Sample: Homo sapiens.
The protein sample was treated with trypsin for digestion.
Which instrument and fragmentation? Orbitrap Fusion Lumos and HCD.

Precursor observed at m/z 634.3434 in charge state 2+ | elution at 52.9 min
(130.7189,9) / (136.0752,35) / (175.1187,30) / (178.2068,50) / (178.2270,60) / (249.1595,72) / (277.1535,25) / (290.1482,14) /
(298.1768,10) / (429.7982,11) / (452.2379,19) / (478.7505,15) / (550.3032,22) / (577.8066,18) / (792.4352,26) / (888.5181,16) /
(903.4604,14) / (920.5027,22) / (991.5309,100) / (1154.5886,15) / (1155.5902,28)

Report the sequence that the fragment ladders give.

With m/z 634.3434 and charge 2+, the precursor has a neutral mass of 1266.672 Da.

y ladder (C-terminus first), start = water + proton (19.018):
y1 175.1187: +156.1009 = R
y2 290.1482: +115.0295 = D
y4 550.3032: +260.1550 = a gap that may be F + L/I (this step gives no order)
y? 792.4352: +242.1320 = a gap that may be E + L/I, or K + N (this step gives no order)
y? 920.5027: +128.0675 = Q
y? 991.5309: +71.0282 = A
y? 1154.5886: +163.0577 = Y
From the last y ion to the whole peptide (MH+): 113.09 = L/I

What the steps support is LYAQ<gap 242.1320><gap 260.1550>DR; they leave the rest open. Any L could be I.

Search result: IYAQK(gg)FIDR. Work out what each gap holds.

The gap of 242.1320 is K(gg), calculated 242.138.
The gap of 260.1550 is FI, calculated 260.152.
The peptide's calculated mass is 1266.672 Da.

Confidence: 99%
Peaks accounted for:
immonium Y: 136.0752
y1: 175.1187
a2: 249.1595
b2: 277.1535
y2: 290.1482
y6-17^2: 452.2379
y4: 550.3032
y8^2: 577.8066
y5: 792.4352
y6-17: 903.4604
y6: 920.5027
y7: 991.5309
y8: 1154.5886